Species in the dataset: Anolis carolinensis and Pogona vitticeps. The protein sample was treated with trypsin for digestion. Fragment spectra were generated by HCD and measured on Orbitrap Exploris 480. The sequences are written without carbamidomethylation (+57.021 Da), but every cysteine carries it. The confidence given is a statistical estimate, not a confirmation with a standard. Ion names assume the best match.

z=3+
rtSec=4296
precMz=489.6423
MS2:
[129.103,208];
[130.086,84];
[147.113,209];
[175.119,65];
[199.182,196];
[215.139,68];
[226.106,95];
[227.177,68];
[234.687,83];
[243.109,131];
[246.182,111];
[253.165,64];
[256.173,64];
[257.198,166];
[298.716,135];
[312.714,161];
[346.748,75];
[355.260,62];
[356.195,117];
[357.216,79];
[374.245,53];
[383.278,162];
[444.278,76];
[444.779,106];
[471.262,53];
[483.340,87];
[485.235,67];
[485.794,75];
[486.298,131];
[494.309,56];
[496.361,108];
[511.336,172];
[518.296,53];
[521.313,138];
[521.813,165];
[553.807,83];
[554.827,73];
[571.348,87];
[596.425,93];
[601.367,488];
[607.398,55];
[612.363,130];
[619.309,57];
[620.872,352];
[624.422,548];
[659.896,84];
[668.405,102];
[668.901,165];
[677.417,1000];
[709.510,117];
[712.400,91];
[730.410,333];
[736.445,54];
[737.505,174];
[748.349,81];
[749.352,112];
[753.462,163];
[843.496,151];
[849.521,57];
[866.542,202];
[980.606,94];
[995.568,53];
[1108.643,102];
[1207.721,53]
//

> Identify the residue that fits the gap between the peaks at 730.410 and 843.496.
Observed difference: 113.086. Matching residue: leucine or isoleucine (L/I). Residue mass: 113.084.

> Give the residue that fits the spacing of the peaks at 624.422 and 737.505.
With a residue mass of 113.084, leucine or isoleucine (L/I) matches the gap of 113.083.

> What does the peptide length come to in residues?
Its length is 12 residues.

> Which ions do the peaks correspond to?
677.417 -> y11++, 624.422 -> b5, 601.367 -> y5, 620.872 -> y10++, 730.410 -> y6, 147.113 -> y1, 129.103 -> y1-H2O, 866.542 -> b7, 199.182 -> a2, 737.505 -> b6, 511.336 -> int(LRIQ), 668.901 -> y11-NH3++, 383.278 -> b3, 312.714 -> b5++, 843.496 -> y7, 243.109 -> int(NQ), 612.363 -> y10-NH3++, 709.510 -> a6, 356.195 -> int(LNQ), 246.182 -> y2, 496.361 -> b4, 668.405 -> y11-H2O++, 596.425 -> a5, 712.400 -> y6-H2O, 130.086 -> y1-NH3, 357.216 -> y3-NH3, 227.177 -> b2, 485.235 -> int(ELNQ), 849.521 -> b7-NH3, 607.398 -> b5-NH3, 471.262 -> y4-NH3, 374.245 -> y3

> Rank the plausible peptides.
{"ILRIQLELNQVK": "99%"}

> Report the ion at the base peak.
m/z 677.417 is identified as y11++, representing the last 11 residues (LRIQLELNQVK), charge 2+.

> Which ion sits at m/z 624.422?
The ion b5 accounts for m/z 624.422: the first 5 residues (ILRIQ), charge 1+.

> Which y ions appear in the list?
y1, y2, y3, y5, y6, y7, y10 and y11.